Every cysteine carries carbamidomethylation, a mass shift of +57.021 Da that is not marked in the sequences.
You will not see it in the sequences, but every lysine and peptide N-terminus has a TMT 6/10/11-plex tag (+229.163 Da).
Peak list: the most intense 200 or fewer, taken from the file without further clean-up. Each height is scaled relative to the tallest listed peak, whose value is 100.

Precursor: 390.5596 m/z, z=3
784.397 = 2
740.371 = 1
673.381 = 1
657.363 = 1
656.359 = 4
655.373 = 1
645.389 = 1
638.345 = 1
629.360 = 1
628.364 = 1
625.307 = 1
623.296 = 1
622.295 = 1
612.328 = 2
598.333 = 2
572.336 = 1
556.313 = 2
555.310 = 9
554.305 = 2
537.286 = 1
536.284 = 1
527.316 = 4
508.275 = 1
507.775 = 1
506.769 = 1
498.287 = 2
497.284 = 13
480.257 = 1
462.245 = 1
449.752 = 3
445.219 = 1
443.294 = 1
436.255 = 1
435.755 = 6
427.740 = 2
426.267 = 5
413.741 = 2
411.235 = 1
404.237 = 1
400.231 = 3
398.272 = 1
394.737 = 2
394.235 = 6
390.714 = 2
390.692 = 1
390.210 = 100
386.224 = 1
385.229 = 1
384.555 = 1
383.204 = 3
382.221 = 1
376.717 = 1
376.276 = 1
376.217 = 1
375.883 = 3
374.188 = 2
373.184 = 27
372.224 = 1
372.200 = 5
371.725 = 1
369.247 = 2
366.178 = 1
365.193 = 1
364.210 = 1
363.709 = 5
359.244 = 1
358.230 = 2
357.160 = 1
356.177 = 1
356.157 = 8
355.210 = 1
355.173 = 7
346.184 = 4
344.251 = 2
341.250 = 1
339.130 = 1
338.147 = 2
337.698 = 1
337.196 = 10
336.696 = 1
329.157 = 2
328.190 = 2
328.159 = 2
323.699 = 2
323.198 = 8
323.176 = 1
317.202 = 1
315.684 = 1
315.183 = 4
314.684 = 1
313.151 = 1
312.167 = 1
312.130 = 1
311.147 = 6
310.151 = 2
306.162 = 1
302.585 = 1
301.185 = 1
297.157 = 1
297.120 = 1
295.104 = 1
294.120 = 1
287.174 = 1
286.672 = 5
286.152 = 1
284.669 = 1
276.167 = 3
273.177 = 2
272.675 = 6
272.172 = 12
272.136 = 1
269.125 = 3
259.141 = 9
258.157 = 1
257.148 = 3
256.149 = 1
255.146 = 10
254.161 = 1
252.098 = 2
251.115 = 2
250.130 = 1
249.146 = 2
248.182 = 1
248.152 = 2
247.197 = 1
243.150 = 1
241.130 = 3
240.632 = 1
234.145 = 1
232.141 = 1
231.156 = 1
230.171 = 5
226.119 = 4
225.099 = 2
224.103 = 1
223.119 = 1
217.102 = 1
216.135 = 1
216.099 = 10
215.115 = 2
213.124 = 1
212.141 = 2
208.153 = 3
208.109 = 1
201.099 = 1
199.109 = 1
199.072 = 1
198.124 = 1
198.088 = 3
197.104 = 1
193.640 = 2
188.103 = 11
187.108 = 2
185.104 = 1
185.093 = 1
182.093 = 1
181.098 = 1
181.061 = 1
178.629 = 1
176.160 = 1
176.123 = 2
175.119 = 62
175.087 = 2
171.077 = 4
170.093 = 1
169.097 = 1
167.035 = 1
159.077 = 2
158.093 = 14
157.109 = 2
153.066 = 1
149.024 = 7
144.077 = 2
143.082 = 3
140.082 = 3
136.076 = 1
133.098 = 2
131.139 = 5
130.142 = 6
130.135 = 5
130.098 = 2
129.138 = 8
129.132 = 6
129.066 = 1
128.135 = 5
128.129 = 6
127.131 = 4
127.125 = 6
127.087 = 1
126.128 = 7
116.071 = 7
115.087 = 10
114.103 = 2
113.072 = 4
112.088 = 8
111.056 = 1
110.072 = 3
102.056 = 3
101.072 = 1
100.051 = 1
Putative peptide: RGETPQPR (0.99)
Mods: only the fixed ones
Formula: C46[13C]4H85N16[15N]O15
Calculated monoisotopic mass: 1168.6516 Da
Precursor error: +4.6 ppm
Matched intensity: 38%
Bond coverage: 7 of 7
From protein: Calpain-3 (Capn3, Q64691)
Location: 633-640
Taxon: Mus musculus
Measured neutral mass: 1168.657 Da
Residues the ladder does not order: none
Fragment ions: 175.119 y1, 158.093 y1-NH3, 497.284 y4, 272.172 y2, 255.146 y2-NH3, 337.196 b4²⁺, 555.310 b3-NH3, 129.138 tag reporter, 112.088 imm. R-NH3, 126.128 tag reporter, 129.132 tag reporter, 130.142 tag reporter, 127.125 tag reporter, 128.129 tag reporter, 426.267 b2-NH3, 130.135 tag reporter, 286.672 b3²⁺, 230.171 cleaved tag, 131.139 tag reporter, 128.135 tag reporter, 127.131 tag reporter, 656.359 b4-NH3, 102.056 imm. E, 449.752 b6²⁺, 400.231 y3, 383.204 y3-NH3, 498.287 y4 13C, 176.123 y1 13C, 249.146 y4²⁺, 784.397 y7, 328.190 b4-H2O²⁺, 157.109 y1-H2O, 273.177 y2 13C, 193.640 b1²⁺, 598.333 y5, 556.313 b3-NH3 13C, 101.072 imm. Q, 572.336 b3, 337.698 b4²⁺ 13C, 673.381 b4, 240.632 y4-NH3²⁺, 655.373 b4-H2O, 256.149 y2-NH3 13C, 382.221 y3-H2O, 254.161 y2-H2O, 480.257 y4-NH3, 287.174 b3²⁺ 13C, 645.389 a4, 657.363 b4-NH3 13C, 443.294 b2, 384.555 p-H2O³⁺

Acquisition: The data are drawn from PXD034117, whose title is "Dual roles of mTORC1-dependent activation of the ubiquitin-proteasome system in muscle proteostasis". The sample was taken from Mus musculus. Sample conditions: material: skeletal muscle. Proteins were digested with trypsin. Acquired on Q Exactive HF.